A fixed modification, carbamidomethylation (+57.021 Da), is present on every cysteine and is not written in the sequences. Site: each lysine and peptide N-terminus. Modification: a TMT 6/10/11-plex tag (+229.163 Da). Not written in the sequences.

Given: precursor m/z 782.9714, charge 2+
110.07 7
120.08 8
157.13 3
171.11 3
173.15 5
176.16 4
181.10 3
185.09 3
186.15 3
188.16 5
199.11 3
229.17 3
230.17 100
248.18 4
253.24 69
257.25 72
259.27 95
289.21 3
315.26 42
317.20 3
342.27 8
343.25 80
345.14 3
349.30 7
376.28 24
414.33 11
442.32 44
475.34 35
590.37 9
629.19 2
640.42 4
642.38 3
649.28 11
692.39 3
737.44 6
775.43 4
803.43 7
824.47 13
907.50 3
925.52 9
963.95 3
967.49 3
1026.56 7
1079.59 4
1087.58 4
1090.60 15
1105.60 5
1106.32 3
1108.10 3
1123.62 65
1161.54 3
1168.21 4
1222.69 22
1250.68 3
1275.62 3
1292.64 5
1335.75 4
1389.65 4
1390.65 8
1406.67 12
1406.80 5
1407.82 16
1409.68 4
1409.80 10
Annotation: 120.08 (F immonium), 171.11 (int. PT-CO), 181.10 (int. PT-H2O), 199.11 (int. PT), 230.17 (whole tag), 315.26 (a1), 343.25 (b1), 376.28 (y1), 414.33 (a2), 442.32 (b2), 475.34 (y2), 590.37 (y3), 640.42 (b4), 649.28 (int. PTTSFD), 737.44 (y4), 824.47 (y5), 907.50 (y6-H2O), 925.52 (y6), 1026.56 (y7), 1090.60 (b8), 1105.60 (y8-H2O), 1123.62 (y8), 1222.69 (y9)
Proposed peptide: IVPTTSFDVK
Estimated confidence: secure, 99%
Alternative assignments: none found
Modifications: only the fixed ones | Elemental formula: C67[13C]8H123N13[15N]2O20 | Theoretical neutral mass: 1563.9278 Da | Explained intensity: 56% | Bond coverage: 9 of 9 | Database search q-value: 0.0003 | Species: Mytilus galloprovincialis | Order taken from the database: none

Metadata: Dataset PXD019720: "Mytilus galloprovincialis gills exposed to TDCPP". The sample material stems from Mytilus galloprovincialis. Protease for the digest: trypsin. Measurements were performed with LTQ Orbitrap Elite as the instrument.